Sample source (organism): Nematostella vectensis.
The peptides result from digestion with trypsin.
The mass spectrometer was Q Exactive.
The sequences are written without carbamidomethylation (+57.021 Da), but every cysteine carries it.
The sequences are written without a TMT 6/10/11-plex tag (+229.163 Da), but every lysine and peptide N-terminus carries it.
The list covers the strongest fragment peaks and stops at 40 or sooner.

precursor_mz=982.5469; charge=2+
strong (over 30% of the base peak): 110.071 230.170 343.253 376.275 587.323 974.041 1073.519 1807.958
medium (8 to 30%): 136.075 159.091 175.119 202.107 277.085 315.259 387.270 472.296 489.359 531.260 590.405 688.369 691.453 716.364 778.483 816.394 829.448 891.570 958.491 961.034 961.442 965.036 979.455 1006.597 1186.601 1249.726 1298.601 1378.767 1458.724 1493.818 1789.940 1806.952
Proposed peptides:
1) LEDELEDLSTTIK (firm)
Formula: C80[13C]8H148N16[15N]2O31
Calculated monoisotopic mass: 1963.0767 Da
Bonds covered: 12 of 12
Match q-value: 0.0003
Taxon: Nematostella vectensis
Peak annotations: cleaved tag at 230.170, a1+ at 315.259, b1+ at 343.253, y1+ at 376.275, b2+ at 472.296, y2+ at 489.359, b3+ at 587.323, y3+ at 590.405, a4+ at 688.369, y4+ at 691.453, b4+ at 716.364, y5+ at 778.483, b5+ at 829.448, y6+ at 891.570, b6+ at 958.491, y7+ at 1006.597, b7+ at 1073.519, b8+ at 1186.601